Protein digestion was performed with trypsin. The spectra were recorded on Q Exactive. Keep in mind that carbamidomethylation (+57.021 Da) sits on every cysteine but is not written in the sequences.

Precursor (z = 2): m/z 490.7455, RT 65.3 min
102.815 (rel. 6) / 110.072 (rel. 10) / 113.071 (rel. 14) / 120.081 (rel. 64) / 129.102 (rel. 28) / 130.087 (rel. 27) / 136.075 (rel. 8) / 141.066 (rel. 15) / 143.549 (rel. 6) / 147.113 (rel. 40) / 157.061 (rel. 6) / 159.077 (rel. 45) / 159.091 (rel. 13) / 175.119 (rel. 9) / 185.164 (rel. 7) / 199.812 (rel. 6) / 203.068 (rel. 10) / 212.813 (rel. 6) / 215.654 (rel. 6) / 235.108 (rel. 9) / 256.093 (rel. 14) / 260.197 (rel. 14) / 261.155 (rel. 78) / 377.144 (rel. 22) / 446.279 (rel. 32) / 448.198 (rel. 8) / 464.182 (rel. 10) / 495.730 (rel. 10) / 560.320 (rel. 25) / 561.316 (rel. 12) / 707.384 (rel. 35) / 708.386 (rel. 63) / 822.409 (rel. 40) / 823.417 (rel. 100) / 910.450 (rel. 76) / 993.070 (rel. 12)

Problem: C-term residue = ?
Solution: Lysine, i.e. K.

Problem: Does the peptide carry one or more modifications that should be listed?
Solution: Negative.

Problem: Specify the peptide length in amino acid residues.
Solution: Length: 8 residues.

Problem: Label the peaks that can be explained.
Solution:
147.113: y1 +K
260.197: y2 +L
446.279: y3 +W
560.320: y4 +N
707.384: y5 +F
822.409: y6 +D
159.077: b2 +AS
129.102: y1-18
130.087: y1-17
141.066: b2-18
256.093: b3-18
203.068: int SD
377.144: int DFN
448.198: int FNW
464.182: int SDFN
120.081: Imm-F
159.091: Imm-W

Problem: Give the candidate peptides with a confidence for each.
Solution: ASDFNWLK
Probability: 99%
Competing matches: none found

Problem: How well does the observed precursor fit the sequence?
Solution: The calculated m/z is 490.7454, so the error is +0.1 ppm.

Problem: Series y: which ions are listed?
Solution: y1, y2, y3, y4, y5 and y6.